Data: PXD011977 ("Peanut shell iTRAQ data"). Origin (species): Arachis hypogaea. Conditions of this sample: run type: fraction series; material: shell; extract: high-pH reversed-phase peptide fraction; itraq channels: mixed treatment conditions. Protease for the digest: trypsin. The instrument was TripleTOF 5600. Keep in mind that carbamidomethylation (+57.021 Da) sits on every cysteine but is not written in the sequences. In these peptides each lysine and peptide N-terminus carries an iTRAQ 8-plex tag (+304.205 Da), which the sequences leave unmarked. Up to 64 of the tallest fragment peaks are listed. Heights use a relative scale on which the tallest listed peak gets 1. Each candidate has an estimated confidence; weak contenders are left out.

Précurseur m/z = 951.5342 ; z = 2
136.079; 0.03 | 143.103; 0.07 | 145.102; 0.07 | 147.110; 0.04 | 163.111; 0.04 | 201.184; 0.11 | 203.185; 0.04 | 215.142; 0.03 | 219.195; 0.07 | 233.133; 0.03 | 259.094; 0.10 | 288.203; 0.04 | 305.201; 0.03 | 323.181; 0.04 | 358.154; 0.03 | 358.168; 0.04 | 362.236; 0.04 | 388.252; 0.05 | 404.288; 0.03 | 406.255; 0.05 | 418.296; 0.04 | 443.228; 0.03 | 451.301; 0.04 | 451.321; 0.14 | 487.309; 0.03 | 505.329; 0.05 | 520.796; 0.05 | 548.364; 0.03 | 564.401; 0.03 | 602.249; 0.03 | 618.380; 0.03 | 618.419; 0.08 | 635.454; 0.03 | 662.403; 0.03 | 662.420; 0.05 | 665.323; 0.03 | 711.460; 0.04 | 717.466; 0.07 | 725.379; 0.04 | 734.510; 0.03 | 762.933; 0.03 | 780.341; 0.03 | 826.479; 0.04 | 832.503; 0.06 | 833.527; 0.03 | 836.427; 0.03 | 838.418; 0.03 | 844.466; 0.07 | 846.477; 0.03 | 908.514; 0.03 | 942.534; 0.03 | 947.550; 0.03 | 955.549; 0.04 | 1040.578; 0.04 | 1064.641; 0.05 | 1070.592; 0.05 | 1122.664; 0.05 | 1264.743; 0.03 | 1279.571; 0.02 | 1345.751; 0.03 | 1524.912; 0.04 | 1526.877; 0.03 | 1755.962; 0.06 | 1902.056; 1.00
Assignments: {"451.321": "y1 +K", "564.401": "y2 +L", "711.460": "y3 +F", "955.549": "y5 +ED", "406.255": "b1 +T", "505.329": "b2 +V", "618.419": "b3 +L", "832.503": "b5 +VD", "947.550": "b6 +N(+0.98)", "487.309": "b2-H2O", "942.534": "prec-H2O 2+"}
Proposed peptide: TVLVDN(+0.98)EDFLK
Conf.: 95%
PTMs: deamidation on N6 | Formula: C72[13C]14H140N18[15N]2O27 | Precursor mass error: -3.6 ppm | Share of listed intensity explained: 15% | Cleavages seen: 8 of 10 | Residues whose order the peaks leave open: V4-D5, E7-D8